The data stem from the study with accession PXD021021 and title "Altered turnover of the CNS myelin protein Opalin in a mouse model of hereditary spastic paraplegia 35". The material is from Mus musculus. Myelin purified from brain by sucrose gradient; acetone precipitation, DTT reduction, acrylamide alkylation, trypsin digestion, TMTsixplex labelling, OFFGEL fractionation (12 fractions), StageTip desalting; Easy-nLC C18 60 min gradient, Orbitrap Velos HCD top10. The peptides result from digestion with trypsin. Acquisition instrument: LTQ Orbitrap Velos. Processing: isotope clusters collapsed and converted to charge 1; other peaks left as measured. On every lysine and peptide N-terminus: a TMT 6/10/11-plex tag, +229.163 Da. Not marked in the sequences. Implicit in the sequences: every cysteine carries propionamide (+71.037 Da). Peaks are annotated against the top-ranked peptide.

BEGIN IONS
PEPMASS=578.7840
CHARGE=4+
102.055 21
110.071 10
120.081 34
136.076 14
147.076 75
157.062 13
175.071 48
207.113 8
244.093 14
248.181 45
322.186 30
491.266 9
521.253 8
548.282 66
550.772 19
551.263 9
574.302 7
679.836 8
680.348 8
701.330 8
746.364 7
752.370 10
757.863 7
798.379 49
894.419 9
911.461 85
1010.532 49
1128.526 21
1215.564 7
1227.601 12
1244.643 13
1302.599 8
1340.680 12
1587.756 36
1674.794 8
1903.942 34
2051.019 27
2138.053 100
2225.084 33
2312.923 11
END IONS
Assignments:
322.186,y_2 +FR
548.282,y_4 +PE
798.379,y_6 +YS
911.461,y_7 +L
1010.532,y_8 +V
574.302,y_9(2+) +H
1244.643,y_10 +P
679.836,y_11(2+) +N
1587.756,y_14 +GGD
1674.794,y_15 +S
491.266,b_3 +SSS
1302.599,b_11
701.330,b_12(2+) +V
757.863,b_13(2+) +L
1227.601,y_10-17
1340.680,y_11-18
147.076,int SS-28
157.062,int SS-18
175.071,int SS
102.055,Imm-E
110.071,Imm-H
120.081,Imm-F
136.076,Imm-Y
Top candidate: SSSFSGGDNPHVLYSPEFR (99%)
Modifications: only the fixed ones; Molecular formula: C100[13C]4H151N26[15N]O33; Monoisotopic mass: 2311.1072 Da; Mass error: -0.1 ppm; Backbone bonds with an ion: 11 of 18; Neutral mass: 2311.107 Da